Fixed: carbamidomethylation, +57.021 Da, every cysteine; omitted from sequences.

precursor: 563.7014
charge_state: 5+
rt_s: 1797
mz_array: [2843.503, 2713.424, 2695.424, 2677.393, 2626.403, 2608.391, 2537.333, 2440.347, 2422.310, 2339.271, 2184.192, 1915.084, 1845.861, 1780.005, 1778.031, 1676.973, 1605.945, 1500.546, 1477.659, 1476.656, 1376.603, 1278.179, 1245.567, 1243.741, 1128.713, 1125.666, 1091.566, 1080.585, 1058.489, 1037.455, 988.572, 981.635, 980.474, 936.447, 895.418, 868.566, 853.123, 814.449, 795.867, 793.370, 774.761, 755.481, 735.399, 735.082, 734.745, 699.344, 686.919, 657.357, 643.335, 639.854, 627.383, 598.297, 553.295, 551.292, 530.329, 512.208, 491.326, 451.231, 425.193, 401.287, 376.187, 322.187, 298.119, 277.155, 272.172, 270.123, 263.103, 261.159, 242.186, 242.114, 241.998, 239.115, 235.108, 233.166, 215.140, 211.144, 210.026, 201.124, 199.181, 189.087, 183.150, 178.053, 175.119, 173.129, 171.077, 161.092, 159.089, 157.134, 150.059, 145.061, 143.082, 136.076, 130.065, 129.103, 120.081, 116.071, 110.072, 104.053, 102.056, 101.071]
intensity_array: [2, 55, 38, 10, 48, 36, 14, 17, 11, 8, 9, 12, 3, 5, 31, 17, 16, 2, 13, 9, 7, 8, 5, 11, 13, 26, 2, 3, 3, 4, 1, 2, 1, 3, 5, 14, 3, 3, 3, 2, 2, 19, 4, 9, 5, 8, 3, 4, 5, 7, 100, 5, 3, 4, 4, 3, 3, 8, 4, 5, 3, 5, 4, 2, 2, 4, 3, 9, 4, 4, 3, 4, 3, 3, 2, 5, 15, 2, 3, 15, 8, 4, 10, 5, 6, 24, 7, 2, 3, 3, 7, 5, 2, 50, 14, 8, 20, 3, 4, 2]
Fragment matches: y1 +R at 175.119, y3 +LL at 401.287, y4 +E at 530.329, y5 +P at 627.383, y6 +K at 755.481, y7 +L at 868.566, y8 +L at 981.635, y8(2+) at 491.326, y9 +F at 1128.713, y10 +D at 1243.741, y13 +SFK at 1605.945, y14 +A at 1676.973, y15 +T at 1778.031, y16 +H at 1915.084, y19(3+) +STV at 734.745, y20 +H at 2339.271, y21 +T at 2440.347, y22(2+) +D at 1278.179, y23 +A at 2626.403, y24 +S at 2713.424, b2 +TS at 189.087, b10 at 1037.455, y19-H2O at 2184.192, y21-H2O at 2422.310, y22-H2O at 2537.333, y23-H2O at 2608.391, y24-H2O at 2695.424, b2-H2O at 171.077, b3-H2O at 242.114, a2 at 161.092, internal TV-CO at 173.129, internal TV at 201.124, internal FL-CO at 233.166, internal SF at 235.108, internal TH at 239.115, internal LK at 242.186, internal FL at 261.159, internal DF at 263.103, internal DFL at 376.187, E immonium at 102.056, H immonium at 110.072, F immonium at 120.081, y19(3+) isotope at 735.082
Sequence: TSADTHSTVHTASFKDFLLKPELLR (99%)
Calculated monoisotopic mass: 2813.4712 Da | Precursor mass error: -0.2 ppm | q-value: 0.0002 | Protein: RNA helicase (ACA1_349660, L8GJC9) | Taxon: Acanthamoeba castellanii | Neutral mass: 2813.471 Da | Residues whose order the peaks leave open: S7-V9, S13-K15

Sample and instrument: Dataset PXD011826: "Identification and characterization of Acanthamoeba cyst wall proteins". Sample species: Acanthamoeba castellanii str. Neff. Conditions of this sample: strain: Neff; material: purified mature cyst walls. Proteolytic enzyme: trypsin.